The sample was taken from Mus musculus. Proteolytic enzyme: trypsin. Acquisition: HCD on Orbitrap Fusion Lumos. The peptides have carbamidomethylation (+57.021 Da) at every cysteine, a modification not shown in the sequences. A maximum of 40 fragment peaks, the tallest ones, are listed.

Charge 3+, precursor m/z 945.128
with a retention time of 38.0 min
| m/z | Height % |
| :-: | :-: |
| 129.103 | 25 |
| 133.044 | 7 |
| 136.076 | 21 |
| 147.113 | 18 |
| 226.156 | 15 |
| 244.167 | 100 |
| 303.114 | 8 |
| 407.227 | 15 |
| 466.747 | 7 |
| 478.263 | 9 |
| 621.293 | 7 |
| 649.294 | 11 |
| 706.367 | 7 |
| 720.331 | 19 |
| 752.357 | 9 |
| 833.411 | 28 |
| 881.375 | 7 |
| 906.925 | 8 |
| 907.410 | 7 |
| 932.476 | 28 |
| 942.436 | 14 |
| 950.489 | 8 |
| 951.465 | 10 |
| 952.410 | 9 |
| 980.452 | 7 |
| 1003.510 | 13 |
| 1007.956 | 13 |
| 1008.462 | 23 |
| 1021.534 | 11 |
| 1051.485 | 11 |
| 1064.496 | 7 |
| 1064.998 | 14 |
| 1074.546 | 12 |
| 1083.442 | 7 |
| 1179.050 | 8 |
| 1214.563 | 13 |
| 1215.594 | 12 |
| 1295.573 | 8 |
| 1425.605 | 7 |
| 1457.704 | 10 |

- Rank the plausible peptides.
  {"KDGGQYALVAACAAGGQGHAMIVEAYPK": "99%"}

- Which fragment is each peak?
  m/z 129.10: y1-H2O
m/z 133.04: immonium C(cam)
m/z 136.08: immonium Y
m/z 147.11: y1
m/z 226.16: y2-H2O
m/z 244.17: y2
m/z 407.23: y3
m/z 466.75: b9++
m/z 478.26: y4
m/z 621.29: a6
m/z 649.29: b6
m/z 706.37: y6
m/z 720.33: b7
m/z 833.41: b8
m/z 906.93: b19++
m/z 907.41: y18-NH3++
m/z 932.48: b9
m/z 942.44: b20++
m/z 950.49: y8
m/z 951.47: y19++
m/z 1003.51: b10
m/z 1007.96: b21++
m/z 1008.46: b21++ iso1
m/z 1021.53: y9
m/z 1064.50: b22++
m/z 1065.00: b22++ iso1
m/z 1074.55: b11
m/z 1215.59: y11
m/z 1457.70: y14

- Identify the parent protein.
  Trifunctional enzyme subunit beta, mitochondrial (Hadhb, Q99JY0), residues 448 to 475.